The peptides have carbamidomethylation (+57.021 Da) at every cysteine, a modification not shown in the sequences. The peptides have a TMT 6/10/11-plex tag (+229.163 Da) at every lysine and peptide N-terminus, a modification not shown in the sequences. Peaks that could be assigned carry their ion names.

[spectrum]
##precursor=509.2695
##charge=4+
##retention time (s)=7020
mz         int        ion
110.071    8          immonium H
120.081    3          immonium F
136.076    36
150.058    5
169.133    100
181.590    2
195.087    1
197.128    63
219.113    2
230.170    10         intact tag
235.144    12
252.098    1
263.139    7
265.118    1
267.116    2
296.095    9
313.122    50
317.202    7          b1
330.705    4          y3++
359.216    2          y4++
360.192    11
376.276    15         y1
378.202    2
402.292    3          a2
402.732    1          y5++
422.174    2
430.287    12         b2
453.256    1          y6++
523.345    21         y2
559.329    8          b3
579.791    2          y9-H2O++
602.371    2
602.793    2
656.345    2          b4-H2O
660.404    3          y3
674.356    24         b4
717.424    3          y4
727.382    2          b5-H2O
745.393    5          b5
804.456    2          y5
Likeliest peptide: SLEDALS(-h2o)SDTSGHFK
ID confidence: less likely
Other contenders: SLEDALSS(-h2o)DTSGHFK (less likely); SLEDALSSD(-h2o)TSGHFK (less likely)
These differ only in where the modification sits.
Neutral mass: 2033.049 Da

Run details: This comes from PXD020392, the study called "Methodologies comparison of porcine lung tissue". The sample was obtained from Sus scrofa domesticus. Sample conditions: material: lung tissue; tmt mix: control and hydrogen sulfide inhalation lung samples; fraction: fraction 4. Protease for the digest: trypsin. For these measurements the instrument was Orbitrap Fusion Lumos and fragmentation was done by HCD.